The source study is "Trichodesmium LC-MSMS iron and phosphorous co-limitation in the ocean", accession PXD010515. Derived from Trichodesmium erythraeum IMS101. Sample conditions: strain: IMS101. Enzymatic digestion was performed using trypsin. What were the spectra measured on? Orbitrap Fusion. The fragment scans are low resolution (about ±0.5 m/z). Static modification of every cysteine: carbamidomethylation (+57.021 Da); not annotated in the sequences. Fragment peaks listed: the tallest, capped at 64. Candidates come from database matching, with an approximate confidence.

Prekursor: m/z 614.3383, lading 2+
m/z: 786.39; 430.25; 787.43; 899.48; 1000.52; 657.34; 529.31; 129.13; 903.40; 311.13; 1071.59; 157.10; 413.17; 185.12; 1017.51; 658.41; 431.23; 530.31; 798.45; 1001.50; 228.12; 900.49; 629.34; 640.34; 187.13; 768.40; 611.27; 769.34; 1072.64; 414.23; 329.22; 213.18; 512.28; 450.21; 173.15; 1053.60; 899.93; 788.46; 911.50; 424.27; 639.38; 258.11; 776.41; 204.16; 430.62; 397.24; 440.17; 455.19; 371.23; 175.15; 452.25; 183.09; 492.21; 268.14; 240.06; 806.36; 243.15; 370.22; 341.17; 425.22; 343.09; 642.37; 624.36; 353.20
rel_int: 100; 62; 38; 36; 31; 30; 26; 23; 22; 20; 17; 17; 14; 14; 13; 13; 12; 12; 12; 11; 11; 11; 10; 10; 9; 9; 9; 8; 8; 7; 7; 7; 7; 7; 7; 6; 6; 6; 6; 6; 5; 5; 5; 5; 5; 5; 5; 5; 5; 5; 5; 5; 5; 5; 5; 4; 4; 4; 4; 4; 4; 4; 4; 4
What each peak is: 129.13 -> a2+, 157.10 -> b2+, 175.15 -> y1+, 228.12 -> b3+, 311.13 -> b4-H2O+, 329.22 -> b4+, 413.17 -> y4-NH3+, 424.27 -> b5-H2O+, 430.25 -> y4+, 450.21 -> y8++, 512.28 -> y5-NH3+, 529.31 -> y5+, 530.31 -> y5+ iso1, 639.38 -> y6-H2O+, 640.34 -> y6-NH3+, 657.34 -> y6+, 658.41 -> y6+ iso1, 768.40 -> y7-H2O+, 786.39 -> y7+, 787.43 -> y7+ iso1, 798.45 -> b8+, 899.48 -> y8+, 1000.52 -> y9+, 1001.50 -> y9+ iso1, 1071.59 -> y10+, 1072.64 -> y10+ iso1
Match: GVATIEQVPTGR 0.99
Elemental formula: C52H90N16O18; Calculated monoisotopic mass: 1226.6619 Da; Share of listed intensity explained: 68%; Bond coverage: 8 of 11; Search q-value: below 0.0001